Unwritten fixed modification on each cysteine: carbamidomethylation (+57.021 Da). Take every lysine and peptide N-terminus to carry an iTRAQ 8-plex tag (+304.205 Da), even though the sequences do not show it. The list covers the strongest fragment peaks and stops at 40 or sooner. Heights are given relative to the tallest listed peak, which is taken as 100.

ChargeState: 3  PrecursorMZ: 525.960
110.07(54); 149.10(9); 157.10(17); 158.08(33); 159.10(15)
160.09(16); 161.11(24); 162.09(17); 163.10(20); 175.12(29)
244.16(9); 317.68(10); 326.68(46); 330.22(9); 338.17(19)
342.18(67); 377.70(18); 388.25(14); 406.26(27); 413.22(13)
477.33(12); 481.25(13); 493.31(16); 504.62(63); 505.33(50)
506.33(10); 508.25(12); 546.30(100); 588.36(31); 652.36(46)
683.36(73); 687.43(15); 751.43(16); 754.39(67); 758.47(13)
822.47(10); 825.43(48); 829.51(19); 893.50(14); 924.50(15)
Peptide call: TVM(ox)VAAHGNSLR (0.99)
Mods: oxidation on M3
Molecular formula: C59[13C]7H114N21[15N]O20S
Theoretical neutral mass: 1574.8506 Da
Backbone bonds with an ion: 8 of 11
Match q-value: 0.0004
Protein: Phosphoglycerate mutase (PGAM_6, B7FU06)
Position in protein: 203-214
Precursor neutral mass: 1574.858 Da
Order not fixed by the main ion series: G8-L11
Explained peaks: y1 at 175.12; y5 at 546.30; y6 at 683.36; y6^2+ at 342.18; y7 at 754.39; y7^2+ at 377.70; y8 at 825.43; y8^2+ at 413.22; y9 at 924.50; b1 at 406.26; b2 at 505.33; b3 at 652.36; b4 at 751.43; b5 at 822.47; b6 at 893.50; b3-CH4SO at 588.36; b4-CH4SO at 687.43; b5-CH4SO at 758.47; b6-CH4SO at 829.51; a2 at 477.33; prec-CH4SO^3+ at 504.62; imm H at 110.07

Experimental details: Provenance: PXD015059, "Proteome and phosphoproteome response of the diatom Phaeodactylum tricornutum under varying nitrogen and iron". The sample under study is from Phaeodactylum tricornutum. The peptides result from digestion with trypsin. The spectra were recorded on LTQ Orbitrap Velos.